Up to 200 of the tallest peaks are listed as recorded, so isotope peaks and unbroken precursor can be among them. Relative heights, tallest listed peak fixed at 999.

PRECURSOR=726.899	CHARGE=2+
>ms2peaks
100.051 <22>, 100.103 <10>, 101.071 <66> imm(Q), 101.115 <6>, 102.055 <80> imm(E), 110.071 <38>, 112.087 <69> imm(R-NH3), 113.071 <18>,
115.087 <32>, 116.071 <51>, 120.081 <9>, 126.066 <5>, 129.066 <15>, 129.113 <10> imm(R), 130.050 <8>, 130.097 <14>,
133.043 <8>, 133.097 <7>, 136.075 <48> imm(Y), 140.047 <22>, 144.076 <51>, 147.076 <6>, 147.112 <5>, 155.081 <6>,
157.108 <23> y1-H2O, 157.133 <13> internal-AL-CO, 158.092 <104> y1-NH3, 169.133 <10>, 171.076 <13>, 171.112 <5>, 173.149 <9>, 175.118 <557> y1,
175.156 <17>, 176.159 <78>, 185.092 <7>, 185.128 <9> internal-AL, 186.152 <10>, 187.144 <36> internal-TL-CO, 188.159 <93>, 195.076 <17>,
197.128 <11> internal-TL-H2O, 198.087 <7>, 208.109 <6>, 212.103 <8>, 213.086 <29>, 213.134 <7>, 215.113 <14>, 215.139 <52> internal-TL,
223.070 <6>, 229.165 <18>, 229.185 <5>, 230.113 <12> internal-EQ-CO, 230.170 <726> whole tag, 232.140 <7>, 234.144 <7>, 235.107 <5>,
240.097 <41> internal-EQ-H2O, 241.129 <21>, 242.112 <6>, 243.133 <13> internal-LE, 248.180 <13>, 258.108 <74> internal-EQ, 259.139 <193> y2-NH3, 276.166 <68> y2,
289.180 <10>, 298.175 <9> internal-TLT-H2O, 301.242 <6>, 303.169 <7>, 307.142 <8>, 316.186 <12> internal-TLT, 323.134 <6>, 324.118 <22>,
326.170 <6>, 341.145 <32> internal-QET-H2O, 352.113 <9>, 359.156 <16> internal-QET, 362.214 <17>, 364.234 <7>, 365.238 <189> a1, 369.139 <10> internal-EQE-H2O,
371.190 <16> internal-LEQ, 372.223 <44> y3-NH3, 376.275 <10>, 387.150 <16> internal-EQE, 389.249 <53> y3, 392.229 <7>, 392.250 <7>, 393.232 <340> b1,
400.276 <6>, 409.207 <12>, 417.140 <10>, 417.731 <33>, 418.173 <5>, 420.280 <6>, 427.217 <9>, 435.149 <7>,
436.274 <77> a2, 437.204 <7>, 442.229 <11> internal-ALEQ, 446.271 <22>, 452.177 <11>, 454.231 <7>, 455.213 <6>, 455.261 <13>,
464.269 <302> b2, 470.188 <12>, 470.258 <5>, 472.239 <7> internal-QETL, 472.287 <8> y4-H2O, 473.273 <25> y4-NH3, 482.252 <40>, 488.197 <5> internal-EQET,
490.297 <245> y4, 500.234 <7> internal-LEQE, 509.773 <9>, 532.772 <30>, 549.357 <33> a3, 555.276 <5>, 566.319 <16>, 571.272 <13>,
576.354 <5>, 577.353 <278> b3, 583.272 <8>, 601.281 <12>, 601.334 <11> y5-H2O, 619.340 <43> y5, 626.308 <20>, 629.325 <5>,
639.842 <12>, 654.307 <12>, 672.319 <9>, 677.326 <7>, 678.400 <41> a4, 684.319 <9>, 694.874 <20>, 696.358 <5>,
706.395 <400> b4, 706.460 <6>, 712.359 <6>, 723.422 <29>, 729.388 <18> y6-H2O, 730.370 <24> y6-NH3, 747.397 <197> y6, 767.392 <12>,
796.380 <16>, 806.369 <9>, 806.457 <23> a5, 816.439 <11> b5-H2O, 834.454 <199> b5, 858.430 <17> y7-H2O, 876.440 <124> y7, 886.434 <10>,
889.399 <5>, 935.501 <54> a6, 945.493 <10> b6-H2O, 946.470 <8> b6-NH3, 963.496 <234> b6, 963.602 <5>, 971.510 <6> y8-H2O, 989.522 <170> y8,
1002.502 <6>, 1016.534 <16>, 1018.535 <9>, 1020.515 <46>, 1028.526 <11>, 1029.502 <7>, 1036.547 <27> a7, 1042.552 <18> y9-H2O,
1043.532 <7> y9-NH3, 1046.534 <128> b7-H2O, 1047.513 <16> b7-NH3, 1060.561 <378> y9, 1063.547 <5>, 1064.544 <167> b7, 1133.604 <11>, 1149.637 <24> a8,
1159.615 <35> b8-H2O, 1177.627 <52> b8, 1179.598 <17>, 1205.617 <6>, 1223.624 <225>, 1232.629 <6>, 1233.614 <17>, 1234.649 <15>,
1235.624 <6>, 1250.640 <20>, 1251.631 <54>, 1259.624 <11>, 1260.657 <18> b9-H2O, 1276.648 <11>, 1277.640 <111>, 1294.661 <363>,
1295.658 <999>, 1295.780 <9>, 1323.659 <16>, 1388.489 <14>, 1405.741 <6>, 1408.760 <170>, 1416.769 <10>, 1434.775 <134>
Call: (tmt)-YALEQETLTR, probability 99%
Modifications: a TMT 6/10/11-plex tag on the N-terminus | Chemical formula: C61[13C]4H106N15[15N]O21 | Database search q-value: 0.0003 | From protein: Lamin (NEMVEDRAFT_v1g170348, A7SGD1) | Organism: Nematostella vectensis | Measured neutral mass: 1451.783 Da | Order not shown by the fragments: none

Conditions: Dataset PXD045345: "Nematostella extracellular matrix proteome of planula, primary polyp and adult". Sample from Nematostella vectensis. Experimental condition: material: decellularized mesoglea (extracellular matrix). The digest was prepared with trypsin. Note that the instrument was Q Exactive.